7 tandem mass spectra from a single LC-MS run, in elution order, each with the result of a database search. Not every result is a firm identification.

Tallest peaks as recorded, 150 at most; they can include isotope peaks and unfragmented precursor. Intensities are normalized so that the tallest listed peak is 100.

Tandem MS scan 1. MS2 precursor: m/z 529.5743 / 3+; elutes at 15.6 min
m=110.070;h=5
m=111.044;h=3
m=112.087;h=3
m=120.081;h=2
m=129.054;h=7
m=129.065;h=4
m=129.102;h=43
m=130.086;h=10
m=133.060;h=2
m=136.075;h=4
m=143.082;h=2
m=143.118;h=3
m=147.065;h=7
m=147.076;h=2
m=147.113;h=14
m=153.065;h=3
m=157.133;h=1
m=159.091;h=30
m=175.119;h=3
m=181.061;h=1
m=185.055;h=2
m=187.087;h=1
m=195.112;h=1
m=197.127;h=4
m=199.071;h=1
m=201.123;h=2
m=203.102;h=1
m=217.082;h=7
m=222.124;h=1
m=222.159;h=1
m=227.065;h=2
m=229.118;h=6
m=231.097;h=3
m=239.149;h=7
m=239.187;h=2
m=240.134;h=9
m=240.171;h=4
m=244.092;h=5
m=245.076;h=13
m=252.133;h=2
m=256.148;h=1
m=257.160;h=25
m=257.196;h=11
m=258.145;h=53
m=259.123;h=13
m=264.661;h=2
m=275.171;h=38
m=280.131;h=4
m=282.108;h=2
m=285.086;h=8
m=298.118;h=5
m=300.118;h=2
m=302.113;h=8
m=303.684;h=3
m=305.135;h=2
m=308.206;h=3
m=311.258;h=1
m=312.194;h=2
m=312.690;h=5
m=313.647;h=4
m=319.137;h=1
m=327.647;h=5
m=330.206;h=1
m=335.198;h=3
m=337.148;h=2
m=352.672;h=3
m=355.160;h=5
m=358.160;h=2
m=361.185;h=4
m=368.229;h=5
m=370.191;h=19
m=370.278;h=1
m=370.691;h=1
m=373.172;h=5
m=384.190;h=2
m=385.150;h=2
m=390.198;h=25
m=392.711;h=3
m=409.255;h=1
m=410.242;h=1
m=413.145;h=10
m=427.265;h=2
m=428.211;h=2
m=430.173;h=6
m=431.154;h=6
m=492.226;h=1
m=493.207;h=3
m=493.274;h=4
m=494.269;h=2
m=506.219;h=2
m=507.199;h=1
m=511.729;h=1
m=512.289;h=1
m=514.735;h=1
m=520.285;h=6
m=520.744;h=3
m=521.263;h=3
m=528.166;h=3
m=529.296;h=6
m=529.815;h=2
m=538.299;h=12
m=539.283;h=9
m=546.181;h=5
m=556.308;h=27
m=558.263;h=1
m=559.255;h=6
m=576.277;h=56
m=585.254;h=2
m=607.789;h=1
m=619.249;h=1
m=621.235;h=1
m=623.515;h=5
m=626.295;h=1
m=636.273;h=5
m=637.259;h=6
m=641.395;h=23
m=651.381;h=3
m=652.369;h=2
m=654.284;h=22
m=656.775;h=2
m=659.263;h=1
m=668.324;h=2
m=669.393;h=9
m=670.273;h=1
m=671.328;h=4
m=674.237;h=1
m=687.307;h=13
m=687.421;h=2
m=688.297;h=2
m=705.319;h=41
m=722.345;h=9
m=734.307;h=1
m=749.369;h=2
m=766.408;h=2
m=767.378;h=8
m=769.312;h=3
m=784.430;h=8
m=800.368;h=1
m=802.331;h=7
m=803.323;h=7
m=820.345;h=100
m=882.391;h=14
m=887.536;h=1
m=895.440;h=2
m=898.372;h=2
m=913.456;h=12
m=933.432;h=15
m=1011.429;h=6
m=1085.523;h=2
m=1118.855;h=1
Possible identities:
1. KKS(+79.97)TEIDEWDQK: highly likely
PTMs: phosphorylation on S3
Molecular formula: C65H104N17O27P
Calculated mass: 1585.7025 Da
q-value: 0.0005
Measured neutral mass: 1585.701 Da
Matched peaks: b2++ at 129.102 | y1-NH3 at 130.086 | y1 at 147.113 | imm. W at 159.091 | y3-NH3++ at 187.087 | int ID-CO at 201.123 | int TE-CO at 203.102 | int DE-CO at 217.082 | int DE-H2O at 227.065 | int ID at 229.118 | int TE at 231.097 | b2-H2O at 239.187 | b2-NH3 at 240.171 | int DQ at 244.092 | int DE at 245.076 | y2-H2O at 257.160 | b2 at 257.196 | y2-NH3 at 258.145 | y2 at 275.171 | y4-NH3++ at 280.131 | int WD at 302.113 | b5-NH3++ at 319.137 | b5++ at 327.647 | b6-H3PO4++ at 335.198 | int EID at 358.160 | y3-NH3 at 373.172 | b6++ at 384.190 | y3 at 390.198 | b7-H3PO4++ at 392.711 | int DEW-H2O at 413.145 | b4-H3PO4 at 427.265 | int WDQ at 430.173 | int DEW at 431.154 | b8++ at 506.219 | int DEWD at 546.181 | b5-H3PO4 at 556.308 | y4-H2O at 558.263 | y4-NH3 at 559.255 | y4 at 576.277 | b10-H3PO4++ at 607.789 | b5-H2O at 636.273 | b5-NH3 at 637.259 | b5 at 654.284 | b10++ at 656.775 | b6-H3PO4 at 669.393 | y5-H2O at 687.307 | y5-NH3 at 688.297 | y5 at 705.319 | y6-H2O at 802.331 | y6-NH3 at 803.323 | y6 at 820.345 | b7 at 882.391 | b8-H3PO4 at 913.456 | y7 at 933.432 | b8 at 1011.429

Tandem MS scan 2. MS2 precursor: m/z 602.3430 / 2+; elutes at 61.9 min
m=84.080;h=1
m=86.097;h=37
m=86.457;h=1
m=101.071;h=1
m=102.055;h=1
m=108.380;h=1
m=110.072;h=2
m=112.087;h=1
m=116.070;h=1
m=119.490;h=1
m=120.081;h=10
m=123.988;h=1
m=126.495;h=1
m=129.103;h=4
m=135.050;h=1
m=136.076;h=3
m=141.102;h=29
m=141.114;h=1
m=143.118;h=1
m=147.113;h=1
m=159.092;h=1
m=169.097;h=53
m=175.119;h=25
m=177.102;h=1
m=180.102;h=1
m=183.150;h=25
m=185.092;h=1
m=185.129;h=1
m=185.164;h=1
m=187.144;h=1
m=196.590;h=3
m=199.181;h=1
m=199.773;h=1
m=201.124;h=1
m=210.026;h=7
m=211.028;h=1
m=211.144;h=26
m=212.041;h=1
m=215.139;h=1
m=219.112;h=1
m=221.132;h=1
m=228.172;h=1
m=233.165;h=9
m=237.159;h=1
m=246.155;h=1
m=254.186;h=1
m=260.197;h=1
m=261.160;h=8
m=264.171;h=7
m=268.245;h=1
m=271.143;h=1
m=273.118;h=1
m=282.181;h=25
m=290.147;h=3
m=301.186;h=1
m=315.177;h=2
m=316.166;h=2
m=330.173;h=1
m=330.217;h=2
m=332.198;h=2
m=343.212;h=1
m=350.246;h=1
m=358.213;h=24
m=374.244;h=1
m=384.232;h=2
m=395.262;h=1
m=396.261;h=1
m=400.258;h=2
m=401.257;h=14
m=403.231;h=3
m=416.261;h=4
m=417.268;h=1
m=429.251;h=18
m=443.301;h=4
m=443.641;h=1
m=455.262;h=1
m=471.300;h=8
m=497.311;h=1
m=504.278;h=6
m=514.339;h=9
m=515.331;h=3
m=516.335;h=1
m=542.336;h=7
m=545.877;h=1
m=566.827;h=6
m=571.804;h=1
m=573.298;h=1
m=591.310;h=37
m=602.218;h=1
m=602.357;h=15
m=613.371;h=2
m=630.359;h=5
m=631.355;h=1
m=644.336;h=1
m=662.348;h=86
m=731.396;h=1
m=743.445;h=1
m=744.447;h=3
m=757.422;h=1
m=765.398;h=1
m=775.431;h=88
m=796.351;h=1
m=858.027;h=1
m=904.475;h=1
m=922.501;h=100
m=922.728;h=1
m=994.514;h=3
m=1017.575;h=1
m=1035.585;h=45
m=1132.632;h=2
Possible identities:
1. APLFLASTLDR: almost certain
PTMs: none
Molecular formula: C55H90N14O16
Calculated mass: 1202.6659 Da
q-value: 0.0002
Measured neutral mass: 1202.671 Da
Matched peaks: imm. L/I at 86.097 | imm. R-NH3 at 112.087 | imm. F at 120.081 | a2 at 141.102 | b2 at 169.097 | y1 at 175.119 | int PL-CO at 183.150 | int LA at 185.129 | int TL-CO at 187.144 | int PL at 211.144 | int TL at 215.139 | int LF-CO at 233.165 | a3 at 254.186 | int LF at 261.160 | b3-H2O at 264.171 | y2-NH3 at 273.118 | b3 at 282.181 | y2 at 290.147 | int FLA at 332.198 | int PLF at 358.213 | int LFL at 374.244 | a4 at 401.257 | y3 at 403.231 | b4 at 429.251 | int PLFL at 471.300 | y4 at 504.278 | a5 at 514.339 | b5 at 542.336 | y10++ at 566.827 | y5-H2O at 573.298 | y5 at 591.310 | b6 at 613.371 | y6-H2O at 644.336 | y6 at 662.348 | y7-H2O at 757.422 | y7 at 775.431 | y8 at 922.501 | y9-H2O at 1017.575 | y9 at 1035.585 | y10 at 1132.632

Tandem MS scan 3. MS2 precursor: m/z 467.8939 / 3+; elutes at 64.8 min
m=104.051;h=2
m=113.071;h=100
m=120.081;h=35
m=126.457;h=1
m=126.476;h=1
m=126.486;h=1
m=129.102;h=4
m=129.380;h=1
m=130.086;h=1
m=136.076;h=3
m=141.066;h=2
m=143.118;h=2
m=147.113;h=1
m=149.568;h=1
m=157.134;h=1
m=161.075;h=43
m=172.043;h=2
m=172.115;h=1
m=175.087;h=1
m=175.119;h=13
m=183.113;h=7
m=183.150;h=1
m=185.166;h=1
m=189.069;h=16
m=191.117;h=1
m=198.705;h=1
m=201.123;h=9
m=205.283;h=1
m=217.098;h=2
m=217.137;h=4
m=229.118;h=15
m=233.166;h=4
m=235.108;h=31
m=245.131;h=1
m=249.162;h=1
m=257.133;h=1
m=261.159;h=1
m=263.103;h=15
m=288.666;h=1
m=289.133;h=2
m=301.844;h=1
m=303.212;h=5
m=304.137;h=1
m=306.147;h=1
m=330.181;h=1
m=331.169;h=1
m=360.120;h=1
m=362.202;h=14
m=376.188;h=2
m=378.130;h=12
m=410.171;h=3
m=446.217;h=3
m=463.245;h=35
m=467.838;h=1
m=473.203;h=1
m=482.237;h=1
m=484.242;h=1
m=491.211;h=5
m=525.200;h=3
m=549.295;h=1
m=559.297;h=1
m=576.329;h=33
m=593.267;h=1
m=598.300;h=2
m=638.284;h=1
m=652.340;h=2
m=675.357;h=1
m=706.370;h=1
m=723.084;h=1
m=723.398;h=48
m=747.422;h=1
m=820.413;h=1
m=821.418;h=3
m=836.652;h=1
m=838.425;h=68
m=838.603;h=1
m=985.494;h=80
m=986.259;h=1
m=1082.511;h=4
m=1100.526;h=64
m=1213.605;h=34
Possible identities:
1. GMLDFDFIC(+57.02)KR: almost certain
PTMs: carbamidomethylation on C9
Molecular formula: C62H96N16O17S2
Calculated mass: 1400.6581 Da
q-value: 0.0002
Measured neutral mass: 1400.660 Da
Matched peaks: imm. M at 104.051 | imm. F at 120.081 | a2 at 161.075 | y1 at 175.119 | b2 at 189.069 | int LD-CO at 201.123 | int ML-CO at 217.137 | int LD at 229.118 | int FI-CO at 233.166 | int DF-CO at 235.108 | int ML at 245.131 | int FI at 261.159 | int DF at 263.103 | y4++ at 288.666 | int C(+57.02)K at 289.133 | y2 at 303.212 | y5++ at 362.202 | int LDF at 376.188 | int DFD at 378.130 | int FDF at 410.171 | y3-NH3 at 446.217 | y3 at 463.245 | y7-H2O++ at 484.242 | int LDFD at 491.211 | int DFDF at 525.200 | y4-NH3 at 559.297 | y4 at 576.329 | y9-H2O++ at 598.300 | y5-NH3 at 706.370 | y5 at 723.398 | y6-H2O at 820.413 | y6 at 838.425 | y7 at 985.494 | y8-H2O at 1082.511 | y8 at 1100.526 | y9 at 1213.605

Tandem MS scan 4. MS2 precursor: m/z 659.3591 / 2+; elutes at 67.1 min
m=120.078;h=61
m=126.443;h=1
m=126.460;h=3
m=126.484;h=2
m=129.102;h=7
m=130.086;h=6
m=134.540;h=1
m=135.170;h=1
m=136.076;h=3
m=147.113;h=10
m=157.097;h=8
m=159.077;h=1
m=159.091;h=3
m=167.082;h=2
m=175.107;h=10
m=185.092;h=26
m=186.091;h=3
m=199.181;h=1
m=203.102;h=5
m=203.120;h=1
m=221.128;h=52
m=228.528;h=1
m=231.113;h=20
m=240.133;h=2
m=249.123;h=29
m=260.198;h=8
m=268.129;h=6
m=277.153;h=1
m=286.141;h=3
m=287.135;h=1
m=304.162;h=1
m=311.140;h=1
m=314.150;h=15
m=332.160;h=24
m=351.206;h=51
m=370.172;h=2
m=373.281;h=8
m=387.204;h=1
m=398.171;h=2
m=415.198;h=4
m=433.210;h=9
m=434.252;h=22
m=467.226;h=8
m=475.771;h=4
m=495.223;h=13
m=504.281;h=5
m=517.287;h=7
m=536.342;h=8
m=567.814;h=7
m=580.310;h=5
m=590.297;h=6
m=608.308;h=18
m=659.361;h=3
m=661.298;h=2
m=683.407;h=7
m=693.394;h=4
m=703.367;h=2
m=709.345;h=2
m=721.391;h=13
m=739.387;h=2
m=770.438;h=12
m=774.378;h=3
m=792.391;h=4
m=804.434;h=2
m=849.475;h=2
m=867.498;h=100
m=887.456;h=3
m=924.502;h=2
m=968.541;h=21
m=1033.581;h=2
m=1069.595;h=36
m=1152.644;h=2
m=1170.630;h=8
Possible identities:
1. FTTTPSFYLLK: almost certain
PTMs: none
Molecular formula: C65H96N12O17
Calculated mass: 1316.7016 Da
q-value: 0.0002
Measured neutral mass: 1316.704 Da
Matched peaks: imm. F at 120.078 | y1-H2O at 129.102 | y1-NH3 at 130.086 | imm. Y at 136.076 | y1 at 147.113 | int PS-CO at 157.097 | int PS-H2O at 167.082 | int TT-CO at 175.107 | int PS at 185.092 | int TT at 203.102 | a2 at 221.128 | b2-H2O at 231.113 | b2 at 249.123 | y2 at 260.198 | int TPS-H2O at 268.129 | int YL at 277.153 | int TPS at 286.141 | int FY at 311.140 | b3-H2O at 332.160 | y3 at 373.281 | int SFY at 398.171 | b4-H2O at 433.210 | y7++ at 434.252 | y8-H2O++ at 475.771 | int PSFY at 495.223 | y4 at 536.342 | int PSFYL at 608.308 | precursor++ at 659.361 | y5 at 683.407 | int PSFYLL at 721.391 | y6 at 770.438 | y7-H2O at 849.475 | y7 at 867.498 | y8 at 968.541 | y9 at 1069.595 | y10-H2O at 1152.644 | y10 at 1170.630

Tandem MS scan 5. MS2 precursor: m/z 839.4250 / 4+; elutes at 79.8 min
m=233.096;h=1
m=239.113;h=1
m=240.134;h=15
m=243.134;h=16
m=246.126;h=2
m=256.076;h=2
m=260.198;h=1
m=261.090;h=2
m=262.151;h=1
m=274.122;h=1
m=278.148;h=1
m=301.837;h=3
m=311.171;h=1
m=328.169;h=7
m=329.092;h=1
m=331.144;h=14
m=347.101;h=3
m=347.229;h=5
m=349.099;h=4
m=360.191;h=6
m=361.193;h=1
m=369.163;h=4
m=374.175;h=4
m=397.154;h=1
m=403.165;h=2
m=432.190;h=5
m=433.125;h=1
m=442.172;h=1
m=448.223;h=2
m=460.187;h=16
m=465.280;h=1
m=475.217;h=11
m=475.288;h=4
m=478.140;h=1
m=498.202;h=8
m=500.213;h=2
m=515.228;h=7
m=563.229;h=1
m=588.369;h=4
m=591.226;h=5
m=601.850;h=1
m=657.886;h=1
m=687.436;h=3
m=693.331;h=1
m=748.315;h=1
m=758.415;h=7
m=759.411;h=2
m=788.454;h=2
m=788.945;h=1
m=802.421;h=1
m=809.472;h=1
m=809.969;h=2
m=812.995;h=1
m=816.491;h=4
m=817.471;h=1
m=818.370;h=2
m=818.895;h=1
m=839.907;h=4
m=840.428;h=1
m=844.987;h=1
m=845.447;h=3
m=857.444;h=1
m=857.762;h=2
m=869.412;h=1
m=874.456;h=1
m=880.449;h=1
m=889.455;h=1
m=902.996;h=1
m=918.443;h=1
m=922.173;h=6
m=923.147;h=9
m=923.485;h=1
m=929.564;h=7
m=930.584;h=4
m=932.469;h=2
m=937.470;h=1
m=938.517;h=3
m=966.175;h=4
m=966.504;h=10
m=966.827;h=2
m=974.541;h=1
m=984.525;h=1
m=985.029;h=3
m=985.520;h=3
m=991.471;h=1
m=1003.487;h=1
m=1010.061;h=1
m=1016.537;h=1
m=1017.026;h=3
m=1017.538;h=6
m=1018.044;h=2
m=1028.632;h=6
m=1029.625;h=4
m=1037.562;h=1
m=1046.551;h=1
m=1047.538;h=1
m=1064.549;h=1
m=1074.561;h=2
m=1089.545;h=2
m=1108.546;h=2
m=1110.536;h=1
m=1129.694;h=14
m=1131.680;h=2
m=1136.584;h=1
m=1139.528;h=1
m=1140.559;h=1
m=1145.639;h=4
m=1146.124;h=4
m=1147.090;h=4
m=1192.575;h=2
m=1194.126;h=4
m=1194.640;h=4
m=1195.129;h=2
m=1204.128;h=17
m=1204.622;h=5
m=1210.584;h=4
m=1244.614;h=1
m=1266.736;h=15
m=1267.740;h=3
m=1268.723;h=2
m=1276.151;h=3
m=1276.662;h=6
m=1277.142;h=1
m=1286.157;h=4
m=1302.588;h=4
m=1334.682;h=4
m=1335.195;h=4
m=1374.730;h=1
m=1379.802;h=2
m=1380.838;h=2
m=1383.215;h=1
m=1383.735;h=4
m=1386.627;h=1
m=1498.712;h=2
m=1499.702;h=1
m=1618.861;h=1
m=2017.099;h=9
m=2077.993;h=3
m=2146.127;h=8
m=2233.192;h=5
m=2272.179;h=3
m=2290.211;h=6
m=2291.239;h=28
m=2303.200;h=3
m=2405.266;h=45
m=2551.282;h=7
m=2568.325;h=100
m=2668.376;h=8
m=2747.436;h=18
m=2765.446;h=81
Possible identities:
1. GC(+57.02)LEMPVYN(+0.98)GSEAAKETHLHTVIEVLQSIK: about even
Measured neutral mass: 3353.671 Da
Matched peaks: int EM-CO at 233.096 | int TH at 239.113 | int LE at 243.134 | int C(+57.02)L-CO at 246.126 | y2 at 260.198 | int EM at 261.090 | int C(+57.02)L at 274.122 | int MPV at 328.169 | b3 at 331.144 | y3 at 347.229 | int PVY at 360.191 | int PVY iso1 at 361.193 | int LEM at 374.175 | int C(+57.02)LE at 403.165 | a4 at 432.190 | b4-H2O at 442.172 | b4 at 460.187 | y8++ at 465.280 | int PVYN(+0.98) at 475.217 | y4 at 475.288 | a5 at 563.229 | y5 at 588.369 | b5 at 591.226 | y6 at 687.436 | y22+++ at 802.421 | y14++ at 809.472 | y7 at 816.491 | y25+++ at 922.173 | y8 at 929.564 | b27+++ at 1003.487 | y9 at 1028.632 | y28+++ at 1046.551 | y10 at 1129.694 | y21++ at 1145.639 | y22-H2O++ at 1194.126 | y11 at 1266.736 | y11 iso1 at 1267.740 | y23-NH3++ at 1276.151 | y23-NH3++ iso1 at 1276.662 | y12 at 1379.802 | y20 at 2233.192 | y21 at 2290.211 | y22 at 2405.266 | y23-NH3 at 2551.282 | y23 at 2568.325 | y25-NH3 at 2747.436

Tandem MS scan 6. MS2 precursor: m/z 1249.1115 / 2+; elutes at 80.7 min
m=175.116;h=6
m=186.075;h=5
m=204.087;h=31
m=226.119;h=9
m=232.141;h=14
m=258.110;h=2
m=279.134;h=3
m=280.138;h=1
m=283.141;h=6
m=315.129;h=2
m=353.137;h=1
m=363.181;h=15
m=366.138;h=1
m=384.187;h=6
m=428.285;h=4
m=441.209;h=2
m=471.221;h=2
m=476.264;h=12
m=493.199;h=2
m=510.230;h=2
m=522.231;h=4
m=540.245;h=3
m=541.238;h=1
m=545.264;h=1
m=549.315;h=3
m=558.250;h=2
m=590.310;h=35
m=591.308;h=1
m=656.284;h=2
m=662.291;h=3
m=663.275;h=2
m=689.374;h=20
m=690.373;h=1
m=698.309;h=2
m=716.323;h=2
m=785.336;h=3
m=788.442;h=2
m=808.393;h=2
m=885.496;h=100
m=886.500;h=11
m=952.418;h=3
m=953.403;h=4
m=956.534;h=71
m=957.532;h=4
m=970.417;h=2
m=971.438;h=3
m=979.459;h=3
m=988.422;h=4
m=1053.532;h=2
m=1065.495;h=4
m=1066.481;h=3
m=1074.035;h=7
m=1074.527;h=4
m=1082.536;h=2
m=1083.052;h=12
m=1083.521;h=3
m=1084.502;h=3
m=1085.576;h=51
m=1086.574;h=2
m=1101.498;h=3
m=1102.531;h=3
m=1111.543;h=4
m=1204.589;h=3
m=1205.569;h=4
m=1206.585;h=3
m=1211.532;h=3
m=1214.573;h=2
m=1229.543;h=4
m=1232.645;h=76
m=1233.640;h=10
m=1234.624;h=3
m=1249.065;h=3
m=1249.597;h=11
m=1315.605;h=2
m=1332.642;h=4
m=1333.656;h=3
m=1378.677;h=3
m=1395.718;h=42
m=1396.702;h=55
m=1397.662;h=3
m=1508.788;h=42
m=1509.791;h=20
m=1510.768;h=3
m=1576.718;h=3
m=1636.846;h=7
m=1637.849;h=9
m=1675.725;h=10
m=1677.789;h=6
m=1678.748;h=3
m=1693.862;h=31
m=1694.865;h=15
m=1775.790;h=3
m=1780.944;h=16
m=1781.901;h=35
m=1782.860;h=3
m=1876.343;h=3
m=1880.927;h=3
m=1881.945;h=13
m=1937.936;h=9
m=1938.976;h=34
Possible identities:
1. SSTGPQGTSGQLYFEAPVVNIMGR via the M+1 peak: almost certain
PTMs: none
Molecular formula: C108H170N30O36S
Calculated mass: 2495.2115 Da
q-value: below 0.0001
Measured neutral mass: 2496.208 Da (M+1 peak)
Matched peaks: y1 at 175.116 | int PQ at 226.119 | y2 at 232.141 | b3-H2O at 258.110 | int GPQ at 283.141 | b4-H2O at 315.129 | y3 at 363.181 | int TGPQ at 384.187 | int PQGTS at 471.221 | y4 at 476.264 | b6-H2O at 540.245 | b6 at 558.250 | y5 at 590.310 | y5 iso1 at 591.308 | y6 at 689.374 | y6 iso1 at 690.373 | b8-H2O at 698.309 | b8 at 716.323 | b9-H2O at 785.336 | y7 at 788.442 | y8 at 885.496 | y8 iso1 at 886.500 | y9 at 956.534 | y9 iso1 at 957.532 | b11-H2O at 970.417 | b11 at 988.422 | y20-NH3++ at 1074.035 | y20++ at 1082.536 | b12-NH3 at 1084.502 | y10 at 1085.576 | y10 iso1 at 1086.574 | y21-NH3++ at 1102.531 | y11 at 1232.645 | y11 iso1 at 1233.640 | y12-NH3 at 1378.677 | y12 at 1395.718 | y13 at 1508.788 | y13 iso1 at 1509.791 | y14 at 1636.846 | y14 iso1 at 1637.849 | y15 at 1693.862 | y15 iso1 at 1694.865 | y17 at 1881.945 | y18 at 1938.976

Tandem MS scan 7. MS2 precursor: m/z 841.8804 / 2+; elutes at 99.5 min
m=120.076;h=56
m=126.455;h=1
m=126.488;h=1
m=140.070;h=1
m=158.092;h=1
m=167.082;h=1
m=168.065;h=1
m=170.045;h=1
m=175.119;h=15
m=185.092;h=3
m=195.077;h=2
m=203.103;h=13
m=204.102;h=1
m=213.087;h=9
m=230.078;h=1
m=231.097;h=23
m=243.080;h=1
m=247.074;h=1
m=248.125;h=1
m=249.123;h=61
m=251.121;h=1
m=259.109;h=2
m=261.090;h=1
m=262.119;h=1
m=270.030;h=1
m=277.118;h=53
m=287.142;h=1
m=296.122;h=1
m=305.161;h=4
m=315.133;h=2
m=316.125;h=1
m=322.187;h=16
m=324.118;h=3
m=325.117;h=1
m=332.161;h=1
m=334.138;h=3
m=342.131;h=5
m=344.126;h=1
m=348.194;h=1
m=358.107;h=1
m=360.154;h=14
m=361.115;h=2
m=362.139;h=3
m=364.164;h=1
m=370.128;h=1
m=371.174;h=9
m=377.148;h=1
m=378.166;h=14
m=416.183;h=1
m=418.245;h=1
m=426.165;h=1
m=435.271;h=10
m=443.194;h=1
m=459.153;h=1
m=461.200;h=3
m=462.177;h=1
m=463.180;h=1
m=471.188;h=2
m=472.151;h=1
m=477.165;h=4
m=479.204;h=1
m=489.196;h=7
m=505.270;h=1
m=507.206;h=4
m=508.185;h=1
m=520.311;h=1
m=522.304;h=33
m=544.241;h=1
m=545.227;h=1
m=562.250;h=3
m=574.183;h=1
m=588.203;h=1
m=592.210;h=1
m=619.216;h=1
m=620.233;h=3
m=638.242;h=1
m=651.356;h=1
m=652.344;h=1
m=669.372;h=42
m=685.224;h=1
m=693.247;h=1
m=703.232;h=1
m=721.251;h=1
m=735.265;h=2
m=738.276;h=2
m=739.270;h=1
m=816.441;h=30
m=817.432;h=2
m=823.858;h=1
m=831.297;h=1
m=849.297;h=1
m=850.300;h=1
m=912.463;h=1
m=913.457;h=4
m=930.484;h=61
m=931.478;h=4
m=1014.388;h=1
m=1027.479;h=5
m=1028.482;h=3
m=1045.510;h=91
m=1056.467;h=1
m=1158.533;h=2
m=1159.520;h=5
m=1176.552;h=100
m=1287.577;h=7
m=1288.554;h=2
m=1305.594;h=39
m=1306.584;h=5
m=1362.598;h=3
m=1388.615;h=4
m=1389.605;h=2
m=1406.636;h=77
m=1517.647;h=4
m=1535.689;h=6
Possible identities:
1. FETEMDNFFSLFR: almost certain
PTMs: none
Molecular formula: C78H107N17O23S
Calculated mass: 1681.7446 Da
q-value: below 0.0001
Measured neutral mass: 1681.746 Da
Matched peaks: y1-NH3 at 158.092 | y1 at 175.119 | int ET-CO at 203.103 | int ET-H2O at 213.087 | int DN at 230.078 | int ET at 231.097 | int EM-H2O at 243.080 | int MD at 247.074 | a2 at 249.123 | b2-H2O at 259.109 | int EM at 261.090 | int NF at 262.119 | b2 at 277.118 | y2-NH3 at 305.161 | y2 at 322.187 | int TEM-H2O at 344.126 | int FSL at 348.194 | b3-H2O at 360.154 | int MDN at 361.115 | int TEM at 362.139 | int DNF at 377.148 | b3 at 378.166 | y3-NH3 at 418.245 | y3 at 435.271 | int TEMD at 477.165 | b4-H2O at 489.196 | b4 at 507.206 | int MDNF at 508.185 | y4 at 522.304 | b5-H2O at 620.233 | y5-H2O at 651.356 | y5-NH3 at 652.344 | y5 at 669.372 | b6-H2O at 735.265 | y6 at 816.441 | y7-NH3 at 913.457 | y7 at 930.484 | b8 at 1014.388 | y8 at 1045.510 | y9-H2O at 1158.533 | y9-NH3 at 1159.520 | y9 at 1176.552 | y10-H2O at 1287.577 | y10 at 1305.594 | y11 at 1406.636 | y12 at 1535.689

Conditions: Material from Sordaria macrospora was analysed. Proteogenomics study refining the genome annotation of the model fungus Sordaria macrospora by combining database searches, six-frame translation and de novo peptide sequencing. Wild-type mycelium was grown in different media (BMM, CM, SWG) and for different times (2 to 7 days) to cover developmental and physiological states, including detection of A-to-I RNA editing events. The proteins underwent trypsin digestion.